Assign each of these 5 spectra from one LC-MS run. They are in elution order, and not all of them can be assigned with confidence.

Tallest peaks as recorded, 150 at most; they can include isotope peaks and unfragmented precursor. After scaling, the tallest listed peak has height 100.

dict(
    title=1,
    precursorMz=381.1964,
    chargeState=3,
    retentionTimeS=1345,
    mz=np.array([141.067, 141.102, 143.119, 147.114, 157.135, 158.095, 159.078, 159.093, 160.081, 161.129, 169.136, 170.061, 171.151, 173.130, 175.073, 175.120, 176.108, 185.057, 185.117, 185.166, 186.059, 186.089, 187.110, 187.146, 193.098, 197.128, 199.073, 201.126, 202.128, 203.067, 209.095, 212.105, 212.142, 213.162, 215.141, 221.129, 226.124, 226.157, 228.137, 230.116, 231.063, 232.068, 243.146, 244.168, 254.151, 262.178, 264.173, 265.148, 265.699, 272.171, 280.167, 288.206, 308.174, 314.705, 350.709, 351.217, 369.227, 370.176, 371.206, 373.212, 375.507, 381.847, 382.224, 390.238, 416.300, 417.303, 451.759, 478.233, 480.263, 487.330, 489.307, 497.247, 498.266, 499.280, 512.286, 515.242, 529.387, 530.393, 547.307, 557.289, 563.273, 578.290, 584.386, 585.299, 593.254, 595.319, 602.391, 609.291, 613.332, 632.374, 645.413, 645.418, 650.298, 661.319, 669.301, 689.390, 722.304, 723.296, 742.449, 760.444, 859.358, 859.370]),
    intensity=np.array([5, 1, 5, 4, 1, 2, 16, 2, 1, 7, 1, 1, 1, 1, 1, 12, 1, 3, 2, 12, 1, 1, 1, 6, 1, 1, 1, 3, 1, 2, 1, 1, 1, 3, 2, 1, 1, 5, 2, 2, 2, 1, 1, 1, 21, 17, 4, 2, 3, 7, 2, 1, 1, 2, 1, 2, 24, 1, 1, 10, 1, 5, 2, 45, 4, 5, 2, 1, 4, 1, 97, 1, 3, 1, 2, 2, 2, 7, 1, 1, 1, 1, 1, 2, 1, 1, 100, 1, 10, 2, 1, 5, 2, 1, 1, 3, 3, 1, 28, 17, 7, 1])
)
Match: NKQWSEPPR 0.90
Modified residues: none | Cleavages seen: 7 of 8 | Protein match: Complement factor H-related protein 5 (CFHR5, Q9BXR6) | Neutral mass: 1140.567 Da
Identified fragments:
- y1, 175.120
- y2, 272.171
- y3, 369.227
- y3++, 185.117
- y4, 498.266
- y5, 585.299
- b2, 243.146
- b3, 371.206
- b4, 557.289
- y1-NH3, 158.095
- y3-H2O, 351.217
- y4-H2O, 480.263
- b2-NH3, 226.124
- W immonium, 159.093

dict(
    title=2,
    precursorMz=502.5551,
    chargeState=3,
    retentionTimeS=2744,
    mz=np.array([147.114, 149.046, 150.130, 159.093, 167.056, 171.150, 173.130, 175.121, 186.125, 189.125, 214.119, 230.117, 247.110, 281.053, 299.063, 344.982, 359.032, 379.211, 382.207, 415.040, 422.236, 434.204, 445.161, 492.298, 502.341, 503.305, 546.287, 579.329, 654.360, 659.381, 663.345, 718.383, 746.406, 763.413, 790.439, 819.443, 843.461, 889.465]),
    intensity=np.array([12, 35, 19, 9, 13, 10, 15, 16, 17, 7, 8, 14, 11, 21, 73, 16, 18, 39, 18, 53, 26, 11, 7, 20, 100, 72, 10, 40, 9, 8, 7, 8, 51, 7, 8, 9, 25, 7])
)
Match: TQFTC(cam)EC(cam)SIGFR 0.90
Modified residues: carbamidomethylation on C5 and carbamidomethylation on C7 | Cleavages seen: 5 of 11 | Protein match: Nidogen-1 (NID1, P14543) | Neutral mass: 1504.643 Da
Identified fragments:
- y1, 175.121
- y3, 379.211
- y4, 492.298
- y5, 579.329
- b2, 230.117

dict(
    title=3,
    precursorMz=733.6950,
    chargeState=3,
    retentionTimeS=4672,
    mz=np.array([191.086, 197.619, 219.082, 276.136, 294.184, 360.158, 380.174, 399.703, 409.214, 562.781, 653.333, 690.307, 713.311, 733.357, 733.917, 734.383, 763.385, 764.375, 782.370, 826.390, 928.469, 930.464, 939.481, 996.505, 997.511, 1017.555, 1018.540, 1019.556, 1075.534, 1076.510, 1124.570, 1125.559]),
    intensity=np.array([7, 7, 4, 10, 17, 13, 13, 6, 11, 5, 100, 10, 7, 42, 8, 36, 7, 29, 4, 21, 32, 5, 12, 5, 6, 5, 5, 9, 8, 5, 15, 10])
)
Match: MSAQTHGLLGQFFQPFDFK 0.99
Modified residues: none | Cleavages seen: 10 of 18 | Protein match: Inter-alpha-trypsin inhibitor heavy chain H3 (ITIH3, Q06033) | Neutral mass: 2198.063 Da
Identified fragments:
- y2, 294.184
- y3, 409.214
- y5, 653.333
- y7, 928.469
- y8, 1075.534
- b2, 219.082
- b7, 713.311
- b8, 826.390
- b9, 939.481
- b10, 996.505
- b11, 1124.570
- b11++, 562.781
- y6-H2O, 763.385
- y6-NH3, 764.375
- a2, 191.086
- internal QF, 276.136
- internal PFD, 360.158
- b10 iso1, 997.511

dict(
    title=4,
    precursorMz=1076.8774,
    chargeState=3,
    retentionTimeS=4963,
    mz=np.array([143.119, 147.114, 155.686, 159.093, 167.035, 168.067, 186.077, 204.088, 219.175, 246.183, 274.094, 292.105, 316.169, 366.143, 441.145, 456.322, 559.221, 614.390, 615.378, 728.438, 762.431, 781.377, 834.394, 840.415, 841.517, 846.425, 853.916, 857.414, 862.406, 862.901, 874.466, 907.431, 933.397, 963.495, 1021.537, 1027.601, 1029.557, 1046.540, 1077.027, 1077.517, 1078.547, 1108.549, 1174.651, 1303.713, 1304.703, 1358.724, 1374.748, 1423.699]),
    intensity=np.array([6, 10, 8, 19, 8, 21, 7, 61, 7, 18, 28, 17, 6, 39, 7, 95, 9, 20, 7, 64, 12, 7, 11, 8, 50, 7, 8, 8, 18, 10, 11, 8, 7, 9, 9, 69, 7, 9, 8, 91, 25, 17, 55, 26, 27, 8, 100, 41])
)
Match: FPAPVHIC(cam)VSWESSSGIAEFWINGTPLVK 0.99
Modified residues: carbamidomethylation on C8 | Cleavages seen: 13 of 28 | Protein match: Serum amyloid P-component (APCS, P02743) | Neutral mass: 3227.610 Da
Identified fragments:
- y1, 147.114
- y2, 246.183
- y4, 456.322
- y6, 614.390
- y7, 728.438
- y8, 841.517
- y9, 1027.601
- y11, 1303.713
- y12, 1374.748
- b3, 316.169
- b7, 762.431
- b9, 1021.537
- b12, 1423.699
- b16-H2O++, 862.406
- W immonium, 159.093
- b16-H2O++ iso1, 862.901

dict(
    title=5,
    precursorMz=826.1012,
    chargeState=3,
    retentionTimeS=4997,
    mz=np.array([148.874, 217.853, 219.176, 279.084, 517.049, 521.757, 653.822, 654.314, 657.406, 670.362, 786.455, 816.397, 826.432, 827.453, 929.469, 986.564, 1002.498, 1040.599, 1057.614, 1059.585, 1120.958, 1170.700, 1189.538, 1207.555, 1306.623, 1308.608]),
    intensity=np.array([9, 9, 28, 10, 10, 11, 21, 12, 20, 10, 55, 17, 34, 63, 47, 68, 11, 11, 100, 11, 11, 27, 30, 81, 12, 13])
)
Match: NTVSREELM(ox)MVLASLEQLQIR 0.50 / NTVSREELMM(ox)VLASLEQLQIR 0.35
These differ only in where the modification sits.
Protein match: Laminin subunit alpha-5 (LAMA5, O15230) | Neutral mass: 2475.282 Da
Identified fragments, assuming the first:
- y5, 657.406
- y6, 786.455
- y8, 986.564
- y9, 1057.614
- y10, 1170.700
- b7, 816.397
- b8, 929.469
- b10, 1207.555
- b11, 1306.623
- b11++, 653.822
- y9-NH3, 1040.599
- b10-H2O, 1189.538
- internal M(ox)M, 279.084

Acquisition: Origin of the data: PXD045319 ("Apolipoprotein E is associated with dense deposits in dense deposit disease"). This one is from Homo sapiens. The sample: material: laser-microdissected glomeruli (FFPE kidney biopsy); clinical group: C3 glomerulonephritis. The digesting enzyme was trypsin.